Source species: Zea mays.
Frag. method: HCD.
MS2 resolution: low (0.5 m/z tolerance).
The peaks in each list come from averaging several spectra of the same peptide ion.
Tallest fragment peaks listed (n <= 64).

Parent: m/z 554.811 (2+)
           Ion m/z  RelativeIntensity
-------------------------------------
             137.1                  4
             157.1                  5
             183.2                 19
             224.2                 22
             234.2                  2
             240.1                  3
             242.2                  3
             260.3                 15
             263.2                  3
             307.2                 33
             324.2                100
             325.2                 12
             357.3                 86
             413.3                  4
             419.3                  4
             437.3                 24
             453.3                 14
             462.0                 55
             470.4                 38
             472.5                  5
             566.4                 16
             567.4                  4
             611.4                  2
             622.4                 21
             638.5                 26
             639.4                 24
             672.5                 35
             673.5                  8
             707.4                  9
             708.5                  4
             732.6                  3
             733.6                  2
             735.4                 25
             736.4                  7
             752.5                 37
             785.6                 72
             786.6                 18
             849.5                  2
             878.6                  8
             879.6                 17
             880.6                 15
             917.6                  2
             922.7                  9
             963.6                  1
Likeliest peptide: WHISDIPLK [confident, 99%]
Calculated mass: 1107.6077 Da | Matched intensity: 62% | Bond coverage: 6 of 8
Fragment assignments:
* 260.3 = y2
* 357.3 = y3
* 470.4 = y4
* 672.5 = y6
* 785.6 = y7
* 922.7 = y8
* 462.0 = y8^2
* 324.2 = b2
* 437.3 = b3
* 752.5 = b6
* 849.5 = b7
* 242.2 = y2-H2O
* 419.3 = b3-H2O
* 673.5 = y6 isotope
* 786.6 = y7 isotope